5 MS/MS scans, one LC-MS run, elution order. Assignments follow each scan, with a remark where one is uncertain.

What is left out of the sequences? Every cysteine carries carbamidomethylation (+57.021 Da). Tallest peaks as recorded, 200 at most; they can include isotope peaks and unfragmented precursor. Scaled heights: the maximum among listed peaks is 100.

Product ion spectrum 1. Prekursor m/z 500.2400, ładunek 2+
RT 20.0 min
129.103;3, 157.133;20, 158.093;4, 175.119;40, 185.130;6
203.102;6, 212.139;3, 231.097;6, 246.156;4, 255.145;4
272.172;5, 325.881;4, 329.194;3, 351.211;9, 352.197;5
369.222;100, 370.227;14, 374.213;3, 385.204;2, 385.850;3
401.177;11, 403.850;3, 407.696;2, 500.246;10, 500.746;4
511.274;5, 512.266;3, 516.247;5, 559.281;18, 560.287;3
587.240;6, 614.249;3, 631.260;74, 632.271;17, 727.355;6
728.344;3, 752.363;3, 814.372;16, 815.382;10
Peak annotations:
175.119 y1+
272.172 y2+
369.222 y3+
631.260 b5+
158.093 y1-NH3+
255.145 y2-NH3+
351.211 y3-H2O+
352.197 y3-NH3+
370.227 y3+ iso1
Proposed peptides:
  KEDEEPPR (80%)

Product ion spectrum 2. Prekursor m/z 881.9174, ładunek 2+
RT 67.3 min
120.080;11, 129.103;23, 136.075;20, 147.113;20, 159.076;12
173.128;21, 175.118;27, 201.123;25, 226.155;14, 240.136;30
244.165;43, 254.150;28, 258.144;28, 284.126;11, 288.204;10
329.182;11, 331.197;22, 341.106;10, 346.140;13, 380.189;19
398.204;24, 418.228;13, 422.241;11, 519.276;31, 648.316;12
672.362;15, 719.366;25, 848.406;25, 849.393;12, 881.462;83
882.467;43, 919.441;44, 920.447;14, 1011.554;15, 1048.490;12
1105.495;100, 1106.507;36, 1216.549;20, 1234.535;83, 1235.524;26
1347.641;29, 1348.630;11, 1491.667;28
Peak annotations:
147.113 y1+
244.165 y2+
331.197 y3+
418.228 y4+
519.276 y5+
648.316 y6+
719.366 y7+
848.406 y8+
919.441 y9+
1048.490 y10+
1105.495 y11+
1234.535 y12+
1347.641 y13+
1491.667 y15+
159.076 b2+
329.182 b4+
129.103 y1-H2O+
226.155 y2-H2O+
1216.549 y12-H2O+
254.150 b3-H2O+
398.204 b5-H2O+
173.128 internal-SL-CO
201.123 internal-SL
240.136 internal-SLG-H2O
258.144 internal-SLG
920.447 y9+ iso1
1106.507 y11+ iso1
Proposed peptides:
  ASLGSLEGEAEAETSSPK (99%)
Precursor mass error: -3.7 ppm; Intensity explained: 70%; Species: Rattus norvegicus

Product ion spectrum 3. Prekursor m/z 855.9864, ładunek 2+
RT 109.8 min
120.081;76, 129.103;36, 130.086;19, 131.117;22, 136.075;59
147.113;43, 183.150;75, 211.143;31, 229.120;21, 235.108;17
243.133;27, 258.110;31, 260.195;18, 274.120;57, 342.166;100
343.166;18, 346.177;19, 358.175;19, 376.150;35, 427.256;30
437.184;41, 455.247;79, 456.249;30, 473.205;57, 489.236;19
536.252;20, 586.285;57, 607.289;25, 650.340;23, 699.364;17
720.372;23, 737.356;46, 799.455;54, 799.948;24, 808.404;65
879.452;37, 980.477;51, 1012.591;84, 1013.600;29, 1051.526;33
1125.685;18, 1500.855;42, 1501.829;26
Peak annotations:
147.113 y1+
260.195 y2+
1012.591 y10+
1125.685 y11+
1500.855 y14+
799.455 y15++
211.143 b2+
586.285 b5+
699.364 b6+
129.103 y1-H2O+
130.086 y1-NH3+
183.150 a2+
358.175 internal-PPY
376.150 internal-PYD
473.205 internal-PPYD
489.236 internal-PYDI
136.075 Imm-Y
1013.600 y10+ iso1
Proposed peptides:
  LPPYDIPGIASVVELK (90%)
Precursor mass error: -1.2 ppm; Intensity explained: 43%; Species: Rattus norvegicus

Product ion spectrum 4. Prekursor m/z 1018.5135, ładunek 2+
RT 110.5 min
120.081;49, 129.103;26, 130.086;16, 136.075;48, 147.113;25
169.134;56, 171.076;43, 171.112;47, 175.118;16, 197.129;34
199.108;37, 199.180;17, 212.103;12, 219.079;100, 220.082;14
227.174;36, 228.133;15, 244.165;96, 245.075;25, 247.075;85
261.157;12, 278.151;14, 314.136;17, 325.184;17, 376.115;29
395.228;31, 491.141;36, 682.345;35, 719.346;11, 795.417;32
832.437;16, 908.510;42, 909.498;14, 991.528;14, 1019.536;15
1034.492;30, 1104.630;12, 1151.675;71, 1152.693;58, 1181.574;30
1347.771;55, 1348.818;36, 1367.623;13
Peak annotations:
147.113 y1+
244.165 y2+
1151.675 y10+
1347.771 y12+
247.075 b2+
376.115 b3+
491.141 b4+
129.103 y1-H2O+
130.086 y1-NH3+
219.079 a2+
325.184 internal-PNI
395.228 internal-PTPV
220.082 a2+ iso1
Proposed peptides:
  DMEDPTPVPNIEEVLLPK (90%)
Precursor mass error: -2.9 ppm; Intensity explained: 42%

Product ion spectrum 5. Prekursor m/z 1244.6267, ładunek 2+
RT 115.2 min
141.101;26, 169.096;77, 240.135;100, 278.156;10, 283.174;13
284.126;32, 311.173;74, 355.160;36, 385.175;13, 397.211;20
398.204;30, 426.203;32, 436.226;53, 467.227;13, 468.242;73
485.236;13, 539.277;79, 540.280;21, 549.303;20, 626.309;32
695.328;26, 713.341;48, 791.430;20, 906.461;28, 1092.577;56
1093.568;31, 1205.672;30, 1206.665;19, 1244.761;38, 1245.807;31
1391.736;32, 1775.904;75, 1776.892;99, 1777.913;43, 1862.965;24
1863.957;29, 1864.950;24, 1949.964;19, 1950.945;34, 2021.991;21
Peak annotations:
278.156 y2+
436.226 y4+
549.303 y5+
791.430 y7+
906.461 y8+
1092.577 y10+
1391.736 y13+
1775.904 y17+
1862.965 y18+
1949.964 y19+
397.211 b4+
468.242 b5+
539.277 b6+
626.309 b7+
713.341 b8+
695.328 b8-H2O+
141.101 internal-PA-CO
169.096 internal-PA
240.135 internal-PAA
284.126 internal-DPA
311.173 internal-PAAA
355.160 internal-DPAA
398.204 internal-PAAAS
485.236 internal-PAAASS
540.280 b6+ iso1
1776.892 y17+ iso1
1863.957 y18+ iso1
1864.950 y18+ iso2
Proposed peptides:
  LDPAAASSPTGESVISVDELISAMK (99%)
Precursor mass error: -1.0 ppm; Intensity explained: 79%; Species: Rattus norvegicus

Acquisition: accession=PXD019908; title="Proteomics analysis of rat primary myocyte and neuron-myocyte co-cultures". Taxonomy: Rattus norvegicus. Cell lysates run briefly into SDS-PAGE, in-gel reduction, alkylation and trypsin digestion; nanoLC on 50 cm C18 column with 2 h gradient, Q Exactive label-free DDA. The protein sample was treated with trypsin for digestion. MS used: Q Exactive.